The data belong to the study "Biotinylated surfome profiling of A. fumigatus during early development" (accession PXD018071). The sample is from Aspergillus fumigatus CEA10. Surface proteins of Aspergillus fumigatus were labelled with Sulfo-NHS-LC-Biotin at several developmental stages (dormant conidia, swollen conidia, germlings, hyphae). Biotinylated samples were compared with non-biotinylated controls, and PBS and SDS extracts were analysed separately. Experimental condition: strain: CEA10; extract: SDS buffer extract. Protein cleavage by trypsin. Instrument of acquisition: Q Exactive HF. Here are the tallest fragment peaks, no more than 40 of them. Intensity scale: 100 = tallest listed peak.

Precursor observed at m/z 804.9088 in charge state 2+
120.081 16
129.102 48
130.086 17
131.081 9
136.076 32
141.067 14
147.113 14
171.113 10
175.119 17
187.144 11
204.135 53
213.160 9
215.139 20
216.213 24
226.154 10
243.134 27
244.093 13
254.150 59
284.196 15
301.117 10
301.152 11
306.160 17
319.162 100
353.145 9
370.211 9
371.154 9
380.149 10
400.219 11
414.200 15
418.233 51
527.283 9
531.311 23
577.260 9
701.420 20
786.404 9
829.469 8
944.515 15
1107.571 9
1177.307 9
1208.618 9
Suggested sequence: GTIETYDQGLIVN[Deamidated]GK
Confidence in the match: 0.99
Lower-ranked matches: -
Formula: C70H113N17O26
Cleavages seen: 9 of 14
Observed mass: 1607.803 Da
Stretches of unproven order: G1-E4, D7-Q8, G9-L10
Annotated peaks:
  319.162 y3
  254.150 b3-H2O
  204.135 y2
  418.233 y4
  129.102 y1-H2O
  136.076 imm(Y)
  243.134 int. IE
  531.311 y5
  215.139 int. TI
  701.420 y7
  130.086 y1-NH3
  284.196 int. GLI
  414.200 int. DQGL
  944.515 y9
  141.067 b2-H2O
  147.113 y1
  244.093 int. DQ
  187.144 int. TI-CO
  301.152 y3-H2O
  400.219 y4-H2O
  171.113 int. GL
  301.117 int. DQG
  380.149 int. TYD
  131.081 a2
  213.160 int. IV
  1107.571 y10
  1208.618 y11